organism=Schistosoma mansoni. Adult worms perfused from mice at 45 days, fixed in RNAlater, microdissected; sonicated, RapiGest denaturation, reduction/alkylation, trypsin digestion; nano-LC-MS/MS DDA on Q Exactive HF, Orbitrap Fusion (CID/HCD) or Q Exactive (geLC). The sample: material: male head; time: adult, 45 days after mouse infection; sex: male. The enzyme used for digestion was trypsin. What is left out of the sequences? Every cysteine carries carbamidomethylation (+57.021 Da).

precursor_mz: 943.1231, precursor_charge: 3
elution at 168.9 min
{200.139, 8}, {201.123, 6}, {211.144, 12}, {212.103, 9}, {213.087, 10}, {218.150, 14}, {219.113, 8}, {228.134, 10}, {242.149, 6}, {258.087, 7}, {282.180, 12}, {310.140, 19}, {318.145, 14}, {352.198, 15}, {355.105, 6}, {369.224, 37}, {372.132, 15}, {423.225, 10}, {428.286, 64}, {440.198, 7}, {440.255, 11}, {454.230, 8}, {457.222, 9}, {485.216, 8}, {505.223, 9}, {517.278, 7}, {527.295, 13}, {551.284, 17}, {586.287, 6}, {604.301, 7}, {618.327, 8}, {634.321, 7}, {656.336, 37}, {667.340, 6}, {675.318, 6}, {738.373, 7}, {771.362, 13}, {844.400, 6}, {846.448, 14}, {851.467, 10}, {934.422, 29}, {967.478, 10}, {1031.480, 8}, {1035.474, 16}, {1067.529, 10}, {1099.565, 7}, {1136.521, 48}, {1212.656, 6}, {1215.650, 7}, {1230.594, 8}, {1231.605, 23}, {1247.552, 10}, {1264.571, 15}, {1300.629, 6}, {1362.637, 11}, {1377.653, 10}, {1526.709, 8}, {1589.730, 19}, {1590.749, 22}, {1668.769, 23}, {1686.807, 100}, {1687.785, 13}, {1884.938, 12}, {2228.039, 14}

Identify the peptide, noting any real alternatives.
#1 AFINASAVGFYPPDLQTTYDESAPPR | near certain, 99%

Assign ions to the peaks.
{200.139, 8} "internal IN-CO", {201.123, 6} "unknown", {211.144, 12} "unknown", {212.103, 9} "unknown", {213.087, 10} "internal PD", {218.150, 14} "unknown", {219.113, 8} "b2", {228.134, 10} "internal IN", {242.149, 6} "internal LQ", {258.087, 7} "unknown", {282.180, 12} "unknown", {310.140, 19} "internal PPD", {318.145, 14} "unknown", {352.198, 15} "y3-NH3", {355.105, 6} "unknown", {369.224, 37} "y3", {372.132, 15} "unknown", {423.225, 10} "internal PPDL", {428.286, 64} "unknown", {440.198, 7} "unknown", {440.255, 11} "y4", {454.230, 8} "internal PDLQ", {457.222, 9} "unknown", {485.216, 8} "unknown", {505.223, 9} "unknown", {517.278, 7} "b5", {527.295, 13} "y5", {551.284, 17} "internal PPDLQ", {586.287, 6} "unknown", {604.301, 7} "b6", {618.327, 8} "unknown", {634.321, 7} "unknown", {656.336, 37} "y6", {667.340, 6} "unknown", {675.318, 6} "unknown", {738.373, 7} "unknown", {771.362, 13} "y7", {844.400, 6} "unknown", {846.448, 14} "unknown", {851.467, 10} "unknown", {934.422, 29} "y8", {967.478, 10} "unknown", {1031.480, 8} "unknown", {1035.474, 16} "y9", {1067.529, 10} "unknown", {1099.565, 7} "unknown", {1136.521, 48} "y10", {1212.656, 6} "unknown", {1215.650, 7} "unknown", {1230.594, 8} "unknown", {1231.605, 23} "unknown", {1247.552, 10} "y11-NH3", {1264.571, 15} "y11", {1300.629, 6} "unknown", {1362.637, 11} "unknown", {1377.653, 10} "y12", {1526.709, 8} "unknown", {1589.730, 19} "y14", {1590.749, 22} "unknown", {1668.769, 23} "y15-H2O", {1686.807, 100} "y15", {1687.785, 13} "unknown", {1884.938, 12} "unknown", {2228.039, 14} "unknown"

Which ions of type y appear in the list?
y3, y4, y5, y6, y7, y8, y9, y10, y11, y12, y14 and y15.

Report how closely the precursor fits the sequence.
m/z calculated: 943.1240. Resulting error: -0.9 ppm.